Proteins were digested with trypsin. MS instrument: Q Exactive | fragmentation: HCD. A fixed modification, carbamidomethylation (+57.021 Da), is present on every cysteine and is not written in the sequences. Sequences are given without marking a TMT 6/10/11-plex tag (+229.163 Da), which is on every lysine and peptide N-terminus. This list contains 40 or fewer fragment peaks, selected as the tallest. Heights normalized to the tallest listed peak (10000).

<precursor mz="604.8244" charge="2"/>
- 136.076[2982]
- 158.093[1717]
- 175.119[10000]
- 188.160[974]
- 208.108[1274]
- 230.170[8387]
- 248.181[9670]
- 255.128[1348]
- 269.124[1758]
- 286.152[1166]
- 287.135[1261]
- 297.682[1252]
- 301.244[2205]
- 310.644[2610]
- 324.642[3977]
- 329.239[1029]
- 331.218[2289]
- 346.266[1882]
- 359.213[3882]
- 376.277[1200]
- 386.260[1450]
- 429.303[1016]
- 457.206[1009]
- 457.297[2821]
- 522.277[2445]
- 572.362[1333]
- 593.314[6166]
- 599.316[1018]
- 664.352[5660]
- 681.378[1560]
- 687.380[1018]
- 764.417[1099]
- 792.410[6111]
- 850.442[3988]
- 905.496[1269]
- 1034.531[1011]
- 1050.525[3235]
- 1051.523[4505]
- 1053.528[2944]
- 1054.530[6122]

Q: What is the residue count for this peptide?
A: The peptide has 8 residues.

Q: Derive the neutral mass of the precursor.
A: 1207.634 Da, i.e. (m/z − 1.00728) × 2.

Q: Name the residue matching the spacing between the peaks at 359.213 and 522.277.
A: Subtraction gives 163.064, which matches the residue mass of tyrosine (Y) (163.063).

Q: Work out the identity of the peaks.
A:
175.119 y1 +R
687.380 y6
850.442 y7 +Y
359.213 b1 +E
522.277 b2 +Y
593.314 b3 +A
664.352 b4 +A
792.410 b5 +Q
905.496 b6 +L
1034.531 b7 +E
158.093 y1-NH3
286.152 y2-H2O
287.135 y2-NH3
599.316 y5-NH3
331.218 a1
764.417 a5
136.076 imm(Y)
230.170 whole tag

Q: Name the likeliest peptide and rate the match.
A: EYAAQLER (confidence 99%)

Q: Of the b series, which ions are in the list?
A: b1, b2, b3, b4, b5, b6 and b7.

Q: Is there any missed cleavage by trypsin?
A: Missed cleavages: none.

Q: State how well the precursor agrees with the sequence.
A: By calculation the m/z is 604.8273, which means an error of -4.7 ppm.

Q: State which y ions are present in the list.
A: y1, y6 and y7.